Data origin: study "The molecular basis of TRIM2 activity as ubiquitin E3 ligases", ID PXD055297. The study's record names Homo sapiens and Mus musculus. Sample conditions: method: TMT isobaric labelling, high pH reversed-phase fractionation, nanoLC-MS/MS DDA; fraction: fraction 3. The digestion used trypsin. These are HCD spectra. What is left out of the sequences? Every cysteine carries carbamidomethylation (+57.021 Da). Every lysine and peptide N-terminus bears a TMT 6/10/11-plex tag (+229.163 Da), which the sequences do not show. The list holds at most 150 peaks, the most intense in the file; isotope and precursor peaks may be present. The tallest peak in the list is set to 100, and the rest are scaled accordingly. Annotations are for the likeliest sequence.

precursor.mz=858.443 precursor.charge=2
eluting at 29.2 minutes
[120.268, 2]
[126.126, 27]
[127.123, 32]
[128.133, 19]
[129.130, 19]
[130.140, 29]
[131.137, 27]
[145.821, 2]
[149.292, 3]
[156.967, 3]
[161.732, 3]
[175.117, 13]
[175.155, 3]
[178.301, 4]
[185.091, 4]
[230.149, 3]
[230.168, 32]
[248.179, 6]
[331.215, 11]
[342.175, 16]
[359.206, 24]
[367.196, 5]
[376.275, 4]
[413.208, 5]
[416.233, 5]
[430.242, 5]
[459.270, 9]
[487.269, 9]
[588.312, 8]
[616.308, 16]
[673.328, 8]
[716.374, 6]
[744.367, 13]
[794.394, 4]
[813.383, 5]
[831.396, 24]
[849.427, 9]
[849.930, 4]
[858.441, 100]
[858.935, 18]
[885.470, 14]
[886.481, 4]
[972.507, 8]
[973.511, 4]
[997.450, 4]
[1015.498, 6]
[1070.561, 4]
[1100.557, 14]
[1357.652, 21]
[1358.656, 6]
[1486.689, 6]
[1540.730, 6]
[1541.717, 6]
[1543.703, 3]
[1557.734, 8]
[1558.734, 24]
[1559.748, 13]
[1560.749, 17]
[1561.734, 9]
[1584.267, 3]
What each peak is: y1 175.117; y4 430.242; y6 588.312; y9 885.470; y10 972.507; y12 1100.557; y15 1357.652; b1 359.206; b2 416.233; b3 487.269; b4 616.308; b5 673.328; b6 744.367; b7 831.396; b9 1015.498; y3-NH3 342.175; y4-NH3 413.208; b7-H2O 813.383; b9-H2O 997.450; a1 331.215; a3 459.270; a6 716.374; precursor-H2O++ 849.427; internal SP 185.091; cleaved tag 230.168; reporter 126.126; reporter 127.123; reporter 128.133; reporter 129.130; reporter 130.140; reporter 131.137; precursor-H2O++ 13C 849.930; y9 13C 886.481; y10 13C 973.511; y15 13C 1358.656
Match: EGAEGASPSLSAAPSR
Confidence in the match: 99%
PTMs: only the fixed ones; Chemical formula: C68[13C]4H119N20[15N]O27; Explained intensity: 64%; Bond coverage: 11 of 15; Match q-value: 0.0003; Measured neutral mass: 1714.871 Da; Stretches of unproven order: P8-S9, S11-A12, A13-S15